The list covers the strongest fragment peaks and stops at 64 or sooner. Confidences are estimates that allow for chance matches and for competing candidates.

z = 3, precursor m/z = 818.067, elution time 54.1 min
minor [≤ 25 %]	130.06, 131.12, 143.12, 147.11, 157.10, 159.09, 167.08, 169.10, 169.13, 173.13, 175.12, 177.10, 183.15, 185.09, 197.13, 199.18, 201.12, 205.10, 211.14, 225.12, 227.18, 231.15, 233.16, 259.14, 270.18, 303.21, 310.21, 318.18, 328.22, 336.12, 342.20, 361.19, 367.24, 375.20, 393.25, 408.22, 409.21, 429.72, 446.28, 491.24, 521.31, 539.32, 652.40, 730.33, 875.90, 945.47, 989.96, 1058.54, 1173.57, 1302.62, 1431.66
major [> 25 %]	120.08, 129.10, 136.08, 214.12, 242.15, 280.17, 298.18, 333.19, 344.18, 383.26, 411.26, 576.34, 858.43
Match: GVGFILDYGVEEDLSPEEAERK - confident
PTMs: none
Formula: C108H166N26O39
Bonds covered: 13 of 21
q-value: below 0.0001
Protein: Proline dehydrogenase 1, mitochondrial (Prodh, Q9WU79)
Observed mass: 2451.179 Da
Peptide ends: one end was not made by the enzyme
Stretches of unproven order: G1-V2, L6-D7, Y8-V10, P16-E20
Peak labels:
298.18  int. LSP
129.10  a2
280.17  int. LSP-H2O
120.08  F immonium
858.43  y7
333.19  a4
136.08  Y immonium
214.12  b3
945.47  y8
157.10  b2
318.18  int. GFI
361.19  b4
336.12  int. DYG
875.90  y15 2+
1058.54  y9
1431.66  y12
147.11  y1
303.21  y2
989.96  y17 2+
1173.57  y10
342.20  int. ILD
1302.62  y11
429.72  y7 2+

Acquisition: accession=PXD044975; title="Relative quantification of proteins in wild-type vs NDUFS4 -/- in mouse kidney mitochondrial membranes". The material is from Mus musculus. Sample conditions: material: kidney mitochondrial membranes; genotype: Ndufs4 knockout (-/-); health: Leigh syndrome model; time: age 4-5 weeks. Cleaved with trypsin. The measurements used Q Exactive HF as the mass spectrometer and HCD for fragmentation.